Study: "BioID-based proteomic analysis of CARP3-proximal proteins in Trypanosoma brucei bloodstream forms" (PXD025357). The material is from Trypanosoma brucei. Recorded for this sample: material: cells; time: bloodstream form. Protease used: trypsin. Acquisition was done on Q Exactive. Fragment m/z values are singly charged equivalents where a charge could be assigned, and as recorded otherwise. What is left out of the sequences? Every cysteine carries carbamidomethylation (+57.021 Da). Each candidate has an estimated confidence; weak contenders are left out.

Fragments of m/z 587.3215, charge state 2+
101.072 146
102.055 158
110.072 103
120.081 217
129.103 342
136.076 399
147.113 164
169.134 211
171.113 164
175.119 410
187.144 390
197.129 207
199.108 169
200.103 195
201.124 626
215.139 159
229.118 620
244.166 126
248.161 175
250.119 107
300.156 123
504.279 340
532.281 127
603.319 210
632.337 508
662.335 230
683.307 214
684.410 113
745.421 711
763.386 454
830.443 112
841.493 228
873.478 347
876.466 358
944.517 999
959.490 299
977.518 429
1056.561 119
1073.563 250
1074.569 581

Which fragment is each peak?
y1 147.113
y2 248.161
y6 662.335
y7 763.386
y8 876.466
y9 977.518
y10 1074.569
b2 197.129
y1-H2O 129.103
y10-H2O 1056.561
a2 169.134
imm E 102.055

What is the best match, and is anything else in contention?
1) VPTLTGEVETK 0.99

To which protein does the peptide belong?
Chaperone protein DNAJ, putative (Tb09.211.0330, Q38EC6), residues 245 to 255.